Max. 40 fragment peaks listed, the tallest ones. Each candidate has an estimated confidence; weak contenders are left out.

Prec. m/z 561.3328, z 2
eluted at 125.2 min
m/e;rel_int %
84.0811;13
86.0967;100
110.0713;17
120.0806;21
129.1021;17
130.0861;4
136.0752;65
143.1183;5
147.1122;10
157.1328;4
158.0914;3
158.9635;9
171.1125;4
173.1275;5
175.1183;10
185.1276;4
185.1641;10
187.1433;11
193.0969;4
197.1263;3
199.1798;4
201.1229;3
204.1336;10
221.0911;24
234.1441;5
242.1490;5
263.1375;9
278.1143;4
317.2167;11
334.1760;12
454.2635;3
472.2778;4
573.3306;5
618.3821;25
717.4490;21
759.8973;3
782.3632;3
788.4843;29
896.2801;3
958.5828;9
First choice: YGLAVSTILGK
Confidence in the match: secure
Elemental formula: C52H88N12O15; Matched intensity: 73%; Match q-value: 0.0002; Source protein: Structural maintenance of chromosomes protein 1 (SMC1, P32908); Location: 544-554; Species: Saccharomyces cerevisiae; Stretches of unproven order: S6-I8
Annotation: 84.0811 imm. K-NH3; 86.0967 imm. L/I; 129.1021 y1-H2O; 130.0861 y1-NH3; 136.0752 imm. Y; 143.1183 internal GL-CO; 147.1122 y1; 157.1328 internal LA-CO; 171.1125 internal GL; 185.1276 internal LA; 193.0969 a2; 204.1336 y2; 221.0911 b2; 242.1490 internal GLA; 317.2167 y3; 334.1760 b3; 618.3821 y6; 717.4490 y7; 788.4843 y8; 958.5828 y10

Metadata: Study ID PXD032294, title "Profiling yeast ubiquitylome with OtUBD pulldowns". Sampled organism(s): Saccharomyces cerevisiae. Sample conditions: material: whole cell lysate, affinity pulldown eluate; medium: YPD; time: mid-exponential phase. Digestion protease: trypsin. Acquisition was done on Q Exactive.